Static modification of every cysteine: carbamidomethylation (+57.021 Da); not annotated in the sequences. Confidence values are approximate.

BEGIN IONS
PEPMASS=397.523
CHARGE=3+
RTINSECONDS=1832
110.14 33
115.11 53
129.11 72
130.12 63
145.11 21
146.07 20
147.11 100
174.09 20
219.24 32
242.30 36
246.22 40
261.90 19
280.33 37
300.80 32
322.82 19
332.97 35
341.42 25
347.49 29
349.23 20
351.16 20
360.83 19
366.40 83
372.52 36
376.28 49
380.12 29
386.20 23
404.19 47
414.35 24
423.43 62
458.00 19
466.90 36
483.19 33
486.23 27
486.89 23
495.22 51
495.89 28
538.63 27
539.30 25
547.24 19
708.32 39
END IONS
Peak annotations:
110.14 → immonium H
115.11 → b2+
129.11 → y1-H2O+
147.11 → y1+
174.09 → a3+ or y3++
242.30 → b6++
246.22 → y2+
386.20 → y4-H2O+
404.19 → y4+
423.43 → y7++
466.90 → y8++
483.19 → b6+
486.23 → y9-H2O++
495.22 → y9++
538.63 → y10++
708.32 → y6+
Suggested sequence: GGSGSHNW(kyn)GTVK (confidence 0.85)
PTMs: oxidation to kynurenine on W8; Elemental formula: C49H75N17O18; Bond coverage: 8 of 11; Protein match: SERPINE1 mRNA-binding protein 1 (Serbp1, Q9CY58); Position in protein: 217-228; Precursor neutral mass: 1189.547 Da; Stretches of unproven order: N7-W8, G9-T10

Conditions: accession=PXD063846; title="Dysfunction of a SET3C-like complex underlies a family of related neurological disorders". Sample source (organism): Mus musculus. Proteins were digested with trypsin. Dissociation method: HCD. MS2 resolution: low (0.5 m/z tolerance).